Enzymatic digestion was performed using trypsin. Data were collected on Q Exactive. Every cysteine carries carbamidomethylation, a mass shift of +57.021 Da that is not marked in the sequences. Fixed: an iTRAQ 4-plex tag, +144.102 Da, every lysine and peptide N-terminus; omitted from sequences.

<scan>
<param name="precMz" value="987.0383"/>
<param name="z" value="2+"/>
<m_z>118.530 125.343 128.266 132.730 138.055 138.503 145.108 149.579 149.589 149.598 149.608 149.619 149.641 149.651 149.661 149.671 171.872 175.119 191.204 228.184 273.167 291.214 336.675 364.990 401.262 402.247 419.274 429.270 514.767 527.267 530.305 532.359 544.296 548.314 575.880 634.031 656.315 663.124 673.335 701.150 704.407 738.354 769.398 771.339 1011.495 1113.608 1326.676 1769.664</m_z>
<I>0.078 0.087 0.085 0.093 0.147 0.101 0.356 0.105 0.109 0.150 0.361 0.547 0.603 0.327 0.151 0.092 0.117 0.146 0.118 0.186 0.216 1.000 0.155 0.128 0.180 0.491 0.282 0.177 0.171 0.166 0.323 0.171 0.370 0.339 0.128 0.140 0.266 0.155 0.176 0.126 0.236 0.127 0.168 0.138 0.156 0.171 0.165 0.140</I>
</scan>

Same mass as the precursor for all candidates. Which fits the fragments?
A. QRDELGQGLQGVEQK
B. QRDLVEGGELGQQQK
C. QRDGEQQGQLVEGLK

A: QRDELGQGLQGVEQK. b and y ions matched to peaks: 10 for A, 5 for B and 4 for C.

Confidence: high, 99%
Marked peaks: cleaved tag = 145.108, b1 = 273.167, y1 = 291.214, y2-H2O = 401.262, y2-NH3 = 402.247, y2 = 419.274, b2 = 429.270, b8²⁺ = 514.767, b3-NH3 = 527.267, y3-H2O = 530.305, b3 = 544.296, y3 = 548.314, b4-NH3 = 656.315, b4 = 673.335, y5 = 704.407, b5-NH3 = 769.398, b8-NH3 = 1011.495, y9-NH3 = 1113.608, b11 = 1326.676